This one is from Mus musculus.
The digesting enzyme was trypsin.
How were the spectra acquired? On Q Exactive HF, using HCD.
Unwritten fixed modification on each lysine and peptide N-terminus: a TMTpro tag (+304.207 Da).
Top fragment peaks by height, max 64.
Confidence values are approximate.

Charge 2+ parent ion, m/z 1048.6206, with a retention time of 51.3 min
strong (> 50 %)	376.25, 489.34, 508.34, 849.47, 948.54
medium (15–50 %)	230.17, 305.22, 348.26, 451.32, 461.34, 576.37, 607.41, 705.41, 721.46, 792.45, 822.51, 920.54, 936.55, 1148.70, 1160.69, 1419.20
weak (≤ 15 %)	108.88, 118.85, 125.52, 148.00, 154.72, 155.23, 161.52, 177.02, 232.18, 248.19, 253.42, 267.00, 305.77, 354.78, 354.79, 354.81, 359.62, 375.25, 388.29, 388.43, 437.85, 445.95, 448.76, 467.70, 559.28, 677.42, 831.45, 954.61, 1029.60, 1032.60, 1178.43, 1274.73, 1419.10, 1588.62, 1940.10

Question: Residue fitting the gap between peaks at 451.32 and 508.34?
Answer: gap=57.02; residue=glycine (G); residue mass=57.02

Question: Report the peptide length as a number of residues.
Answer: 15 residues long.

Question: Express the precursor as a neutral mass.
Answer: The expression (m/z − 1.00728) × 2 evaluates to 2095.227 Da.

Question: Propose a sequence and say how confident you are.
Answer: AISESGVVINTNVGK
Confidence: secure

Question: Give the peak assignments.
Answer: y2 at 508.34; b6 at 849.47; b7 at 948.54; b1 at 376.25; b2 at 489.34; y1 at 451.32; b4 at 705.41; y6 at 936.55; y4 at 721.46; b5 at 792.45; b9 at 1160.69; cleaved tag at 305.22; b3 at 576.37; a7 at 920.54; y5 at 822.51; a2 at 461.34; y8 at 1148.70; y3 at 607.41; a1 at 348.26; b10 at 1274.73; b6-H2O at 831.45; a4 at 677.42; b8-H2O at 1029.60; y7-NH3 at 1032.60

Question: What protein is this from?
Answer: Carboxylesterase 1C (Ces1c, P23953), residues 243 to 257.

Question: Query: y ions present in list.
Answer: y1, y2, y3, y4, y5, y6 and y8.